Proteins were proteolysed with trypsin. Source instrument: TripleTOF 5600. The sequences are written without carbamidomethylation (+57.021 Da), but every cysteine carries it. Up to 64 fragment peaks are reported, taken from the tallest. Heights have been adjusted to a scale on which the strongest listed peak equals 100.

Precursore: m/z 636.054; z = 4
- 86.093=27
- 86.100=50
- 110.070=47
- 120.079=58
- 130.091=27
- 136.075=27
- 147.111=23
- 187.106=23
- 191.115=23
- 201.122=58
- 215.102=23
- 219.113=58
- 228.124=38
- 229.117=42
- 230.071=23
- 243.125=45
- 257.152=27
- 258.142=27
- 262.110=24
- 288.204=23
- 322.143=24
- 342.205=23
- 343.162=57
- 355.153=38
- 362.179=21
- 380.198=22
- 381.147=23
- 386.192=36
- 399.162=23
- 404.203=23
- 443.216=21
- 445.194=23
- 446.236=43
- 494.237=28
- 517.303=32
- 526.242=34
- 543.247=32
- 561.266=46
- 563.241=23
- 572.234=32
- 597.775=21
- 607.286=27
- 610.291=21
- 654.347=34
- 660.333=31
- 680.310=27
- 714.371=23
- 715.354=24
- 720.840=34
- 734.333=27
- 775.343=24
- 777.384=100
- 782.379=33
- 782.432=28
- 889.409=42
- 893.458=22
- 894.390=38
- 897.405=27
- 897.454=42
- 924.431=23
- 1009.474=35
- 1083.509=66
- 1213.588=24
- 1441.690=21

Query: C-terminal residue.
Lysine, i.e. K.

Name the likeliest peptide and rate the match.
FAVQDVNDVLDLEWDQHLEQK
Assignment confidence: very strong, 99%

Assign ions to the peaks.
147.11 (y1) | 517.30 (y4) | 654.35 (y5) | 897.45 (y7) | 1083.51 (y8) | 720.84 (y11++) | 777.38 (y12++) | 219.11 (b2) | 446.24 (b4) | 561.27 (b5) | 660.33 (b6) | 889.41 (b8) | 258.14 (y2-NH3) | 597.78 (y9-H2O++) | 543.25 (b5-H2O) | 1441.69 (b13-NH3) | 191.12 (a2) | 343.16 (int VQD) | 443.22 (int DVLD) | 494.24 (int DQHL) | 110.07 (imm. H) | 120.08 (imm. F)

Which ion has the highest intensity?
m/z 777.384 = y12++; the last 12 residues (LDLEWDQHLEQK), charge 2+.